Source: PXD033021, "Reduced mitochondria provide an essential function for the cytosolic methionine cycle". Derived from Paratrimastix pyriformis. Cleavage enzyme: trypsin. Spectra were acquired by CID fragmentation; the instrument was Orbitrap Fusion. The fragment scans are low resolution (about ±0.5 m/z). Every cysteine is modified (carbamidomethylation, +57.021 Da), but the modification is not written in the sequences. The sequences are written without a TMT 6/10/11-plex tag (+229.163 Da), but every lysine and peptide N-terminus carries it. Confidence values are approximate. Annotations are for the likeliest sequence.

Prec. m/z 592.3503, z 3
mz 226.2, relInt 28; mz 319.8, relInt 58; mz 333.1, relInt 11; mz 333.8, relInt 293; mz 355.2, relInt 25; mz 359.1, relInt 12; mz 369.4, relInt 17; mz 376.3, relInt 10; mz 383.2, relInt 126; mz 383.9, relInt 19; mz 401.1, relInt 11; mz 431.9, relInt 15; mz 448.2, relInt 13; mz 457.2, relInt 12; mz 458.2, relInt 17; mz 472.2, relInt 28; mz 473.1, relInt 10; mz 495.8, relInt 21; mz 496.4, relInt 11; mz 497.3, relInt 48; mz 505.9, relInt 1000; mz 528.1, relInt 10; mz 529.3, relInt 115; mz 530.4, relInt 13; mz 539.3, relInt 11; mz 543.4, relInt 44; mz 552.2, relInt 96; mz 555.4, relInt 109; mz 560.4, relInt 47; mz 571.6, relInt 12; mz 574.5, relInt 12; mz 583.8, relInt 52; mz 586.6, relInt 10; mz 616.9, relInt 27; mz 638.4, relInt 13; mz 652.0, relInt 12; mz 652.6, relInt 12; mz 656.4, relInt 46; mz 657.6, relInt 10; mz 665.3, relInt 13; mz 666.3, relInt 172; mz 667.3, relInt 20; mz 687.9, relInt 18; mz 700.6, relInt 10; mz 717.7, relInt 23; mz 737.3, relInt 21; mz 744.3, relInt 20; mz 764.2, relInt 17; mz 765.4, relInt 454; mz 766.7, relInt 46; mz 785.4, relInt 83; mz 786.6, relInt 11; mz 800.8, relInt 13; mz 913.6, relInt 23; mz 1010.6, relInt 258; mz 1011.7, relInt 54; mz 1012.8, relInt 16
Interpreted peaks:
y4 472.2
y5 +A 543.4
y6 +I 656.4
y7 +E 785.4
y8 +Q 913.6
y9 +P 1010.6
y9++ 505.9
y10++ +V 555.4
b3 +EVA 529.3
b4 +H 666.3
b4++ 333.8
b5 +V 765.4
b7++ +PQ 495.8
b8++ +E 560.4
b9++ +I 616.9
b12++ +AAL 744.3
b8-NH3++ 552.2
y3-H2O or b5++ 383.2
y4 iso1 473.1
b3 iso1 530.4
y6 iso1 657.6
b4 iso1 667.3
y7 iso1 786.6
y9 iso1 1011.7
Possible sequences:
1. EVAHVPQEIAALLR (confident)
Modified residues: only the fixed ones; Precursor error: -0.8 ppm; Backbone bonds with an ion: 9 of 13